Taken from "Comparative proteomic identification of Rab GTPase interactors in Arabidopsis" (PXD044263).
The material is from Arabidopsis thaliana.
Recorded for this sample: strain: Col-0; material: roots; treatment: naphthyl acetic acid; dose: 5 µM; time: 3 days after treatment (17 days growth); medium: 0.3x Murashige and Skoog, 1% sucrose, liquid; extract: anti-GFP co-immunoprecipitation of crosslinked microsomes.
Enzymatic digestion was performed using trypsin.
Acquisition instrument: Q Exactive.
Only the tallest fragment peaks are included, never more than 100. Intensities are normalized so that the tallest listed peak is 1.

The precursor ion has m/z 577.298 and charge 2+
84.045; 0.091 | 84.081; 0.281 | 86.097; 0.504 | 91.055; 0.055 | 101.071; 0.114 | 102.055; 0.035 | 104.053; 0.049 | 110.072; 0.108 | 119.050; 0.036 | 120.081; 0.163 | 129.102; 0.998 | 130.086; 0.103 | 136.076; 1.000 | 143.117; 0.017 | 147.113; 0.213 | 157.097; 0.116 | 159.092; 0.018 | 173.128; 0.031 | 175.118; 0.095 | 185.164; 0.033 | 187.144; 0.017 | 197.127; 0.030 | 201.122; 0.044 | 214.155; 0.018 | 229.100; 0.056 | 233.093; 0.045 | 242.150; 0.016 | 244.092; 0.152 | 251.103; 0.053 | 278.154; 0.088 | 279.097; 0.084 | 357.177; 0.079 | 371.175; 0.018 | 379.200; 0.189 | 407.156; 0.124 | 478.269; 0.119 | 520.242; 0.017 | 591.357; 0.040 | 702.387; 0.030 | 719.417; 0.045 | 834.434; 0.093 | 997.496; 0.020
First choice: GVYDQIVTMK [0.99]
Elemental formula: C51H84N12O16S
Bonds covered: 8 of 9
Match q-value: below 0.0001
Residues whose order the peaks leave open: G1-V2
Peak annotations: 84.045 = Imm-Q-NH3, 84.081 = Imm-K-NH3, 86.097 = Imm-L/I, 101.071 = Imm-Q, 104.053 = Imm-M, 129.102 = a2, 130.086 = y1-NH3, 136.076 = Imm-Y, 147.113 = y1, 157.097 = b2, 173.128 = int VT-CO, 201.122 = int VT, 214.155 = int QI-CO, 233.093 = int TM, 242.150 = int QI, 244.092 = int DQ, 251.103 = int YD-CO, 278.154 = y2, 279.097 = int YD, 357.177 = int DQI, 379.200 = y3, 407.156 = int YDQ, 478.269 = y4, 520.242 = int YDQI, 591.357 = y5, 702.387 = y6-NH3, 719.417 = y6, 834.434 = y7, 997.496 = y8